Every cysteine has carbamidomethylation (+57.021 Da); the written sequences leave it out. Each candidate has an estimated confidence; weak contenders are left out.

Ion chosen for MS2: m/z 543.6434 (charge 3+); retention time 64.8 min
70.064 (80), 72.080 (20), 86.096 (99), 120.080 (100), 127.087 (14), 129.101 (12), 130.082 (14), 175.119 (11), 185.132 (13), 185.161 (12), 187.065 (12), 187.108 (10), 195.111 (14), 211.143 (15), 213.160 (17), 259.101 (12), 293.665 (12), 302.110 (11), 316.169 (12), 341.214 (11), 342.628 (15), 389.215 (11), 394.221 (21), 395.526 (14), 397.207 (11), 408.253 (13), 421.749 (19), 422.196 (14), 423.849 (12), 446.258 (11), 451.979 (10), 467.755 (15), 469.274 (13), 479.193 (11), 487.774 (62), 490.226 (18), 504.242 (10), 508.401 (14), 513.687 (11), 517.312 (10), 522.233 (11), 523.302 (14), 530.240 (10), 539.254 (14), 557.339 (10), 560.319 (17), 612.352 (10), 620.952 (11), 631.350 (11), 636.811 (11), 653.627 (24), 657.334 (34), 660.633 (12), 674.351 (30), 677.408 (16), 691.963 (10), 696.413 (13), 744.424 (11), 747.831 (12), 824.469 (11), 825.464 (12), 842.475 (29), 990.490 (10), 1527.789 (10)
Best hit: EGVKPALFINK(carb)VDR
Confidence: about even
Not ruled out: -
Measured neutral mass: 1627.908 Da
Peak labels:
70.064 80 imm(P)
72.080 20 imm(V)
86.096 99 imm(L/I)
120.080 100 imm(F)
127.087 14 unknown
129.101 12 unknown
130.082 14 unknown
175.119 11 y1
185.132 13 unknown
185.161 12 unknown
187.065 12 unknown
187.108 10 unknown
195.111 14 y3^2+
211.143 15 unknown
213.160 17 unknown
259.101 12 unknown
293.665 12 unknown
302.110 11 unknown
316.169 12 unknown
341.214 11 unknown
342.628 15 unknown
389.215 11 y3
394.221 21 y6^2+
395.526 14 unknown
397.207 11 b4-17
408.253 13 unknown
421.749 19 b8^2+
422.196 14 unknown
423.849 12 unknown
446.258 11 unknown
451.979 10 unknown
467.755 15 y7^2+
469.274 13 b9-18^2+
479.193 11 unknown
487.774 62 unknown
490.226 18 unknown
504.242 10 unknown
508.401 14 unknown
513.687 11 unknown
517.312 10 unknown
522.233 11 unknown
523.302 14 unknown
530.240 10 unknown
539.254 14 unknown
557.339 10 unknown
560.319 17 y4
612.352 10 b11-17^2+
620.952 11 unknown
631.350 11 unknown
636.811 11 unknown
653.627 24 unknown
657.334 34 y5-17
660.633 12 unknown
674.351 30 y5
677.408 16 b7-18
691.963 10 unknown
696.413 13 unknown
744.424 11 unknown
747.831 12 unknown
824.469 11 b8-18
825.464 12 b8-17
842.475 29 b8
990.490 10 unknown
1527.789 10 unknown

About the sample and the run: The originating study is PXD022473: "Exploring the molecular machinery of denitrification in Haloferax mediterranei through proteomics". This one is from Haloferax mediterranei ATCC 33500. The sample: strain: R-4 (ATCC 33500); material: membrane fraction (detergent micelles); genotype: wild type; treatment: anaerobic with 50 mM nitrate (denitrifying); time: 6 days anaerobic incubation; medium: 20% salt water with 0.5% yeast extract; extract: Triton X-100 solubilised membrane proteins; method: reversed-phase peptide LC, positive ESI QTOF, Auto MS/MS. Digestion of the proteins employed trypsin. These are CID spectra.